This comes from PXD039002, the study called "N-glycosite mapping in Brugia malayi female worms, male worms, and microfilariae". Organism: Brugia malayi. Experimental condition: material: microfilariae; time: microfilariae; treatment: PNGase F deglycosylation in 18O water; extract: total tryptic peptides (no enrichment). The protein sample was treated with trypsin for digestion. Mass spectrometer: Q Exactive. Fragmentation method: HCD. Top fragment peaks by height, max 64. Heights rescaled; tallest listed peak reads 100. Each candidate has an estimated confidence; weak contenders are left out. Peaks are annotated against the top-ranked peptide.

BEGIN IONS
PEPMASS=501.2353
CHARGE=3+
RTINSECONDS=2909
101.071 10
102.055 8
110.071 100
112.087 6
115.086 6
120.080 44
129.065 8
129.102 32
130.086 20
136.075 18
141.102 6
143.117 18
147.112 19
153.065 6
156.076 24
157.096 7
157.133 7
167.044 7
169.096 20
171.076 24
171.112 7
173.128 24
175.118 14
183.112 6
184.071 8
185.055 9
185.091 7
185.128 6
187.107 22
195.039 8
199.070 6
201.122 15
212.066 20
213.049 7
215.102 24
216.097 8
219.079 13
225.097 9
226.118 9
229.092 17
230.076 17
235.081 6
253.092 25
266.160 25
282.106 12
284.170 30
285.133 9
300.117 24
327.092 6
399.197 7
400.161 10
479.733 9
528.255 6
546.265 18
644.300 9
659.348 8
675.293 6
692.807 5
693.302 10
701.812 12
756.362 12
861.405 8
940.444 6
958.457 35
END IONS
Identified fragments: 147.112: y1, 284.170: y2, 399.197: y3, 546.265: y4, 659.348: y5, 861.405: y7, 958.457: y8, 479.733: y8^2, 644.300: y11^2, 701.812: y12^2, 215.102: b2, 129.102: y1-18, 130.086: y1-17, 266.160: y2-18, 528.255: y4-18, 756.362: y6-18, 940.444: y8-18, 692.807: y12-18^2, 693.302: y12-17^2, 187.107: a2, 157.096: internal PS-28, 185.091: internal PS, 216.097: internal NT, 225.097: internal DH-28, 229.092: internal NN, 230.076: internal DN, 253.092: internal DH, 282.106: internal PSD-18, 300.117: internal PSD, 400.161: internal FDH, 675.293: internal PSDIFD, 110.071: Imm-H, 120.080: Imm-F
Ranking:
1. VDNNTPSDIFDHK, probability 99%
Mods: none
Monoisotopic mass: 1500.6845 Da
Bond coverage: 9 of 12
Order not fixed by the main ion series: N3-T5, S7-D8